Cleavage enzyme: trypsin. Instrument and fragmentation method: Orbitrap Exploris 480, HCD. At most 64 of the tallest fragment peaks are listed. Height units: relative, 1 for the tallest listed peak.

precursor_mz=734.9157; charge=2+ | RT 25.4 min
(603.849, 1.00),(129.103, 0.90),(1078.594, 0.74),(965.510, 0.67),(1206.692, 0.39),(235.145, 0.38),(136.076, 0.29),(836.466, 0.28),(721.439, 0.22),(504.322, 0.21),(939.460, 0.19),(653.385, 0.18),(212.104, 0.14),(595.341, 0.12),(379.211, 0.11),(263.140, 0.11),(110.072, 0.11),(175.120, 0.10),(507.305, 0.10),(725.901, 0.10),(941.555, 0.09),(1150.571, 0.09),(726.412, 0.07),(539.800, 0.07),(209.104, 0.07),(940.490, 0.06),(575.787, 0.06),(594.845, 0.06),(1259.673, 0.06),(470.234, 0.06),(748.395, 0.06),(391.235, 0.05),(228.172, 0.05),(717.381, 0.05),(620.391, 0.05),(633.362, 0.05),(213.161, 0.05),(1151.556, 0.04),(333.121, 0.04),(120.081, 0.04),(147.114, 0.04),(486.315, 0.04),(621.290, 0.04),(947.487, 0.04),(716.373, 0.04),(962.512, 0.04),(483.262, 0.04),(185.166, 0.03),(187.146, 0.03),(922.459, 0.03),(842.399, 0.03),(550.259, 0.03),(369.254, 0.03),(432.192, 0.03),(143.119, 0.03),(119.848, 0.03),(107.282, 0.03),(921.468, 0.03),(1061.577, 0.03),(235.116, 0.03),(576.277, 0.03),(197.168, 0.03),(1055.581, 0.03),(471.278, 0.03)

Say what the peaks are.
175.120 y_1 +R, 379.211 y_3 +GF, 507.305 y_4 +K, 620.391 y_5 +I, 721.439 y_6 +T, 836.466 y_7 +D, 965.510 y_8 +E, 483.262 y_8(2+), 1078.594 y_9 +L, 539.800 y_9(2+), 1206.692 y_10 +K, 603.849 y_10(2+), 653.385 y_11(2+) +V, 263.140 b_2 +YV, 391.235 b_3 +K, 504.322 b_4 +L, 633.362 b_5 +E, 748.395 b_6 +D, 1061.577 y_9-17, 594.845 y_10-18(2+), 595.341 y_10-17(2+), 486.315 b_4-18, 235.145 a_2, 228.172 internal VK, 120.081 imm F, 136.076 imm Y

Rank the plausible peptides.
YVKLEDTIKGFR - very strong, 99%

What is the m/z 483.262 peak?
The ion at m/z 483.262 is y_8(2+), corresponding to the last 8 residues (EDTIKGFR), charge 2+.

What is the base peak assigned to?
m/z 603.849 represents y_10(2+), namely the last 10 residues (KLEDTIKGFR), charge 2+.

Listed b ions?
b2, b3, b4, b5 and b6.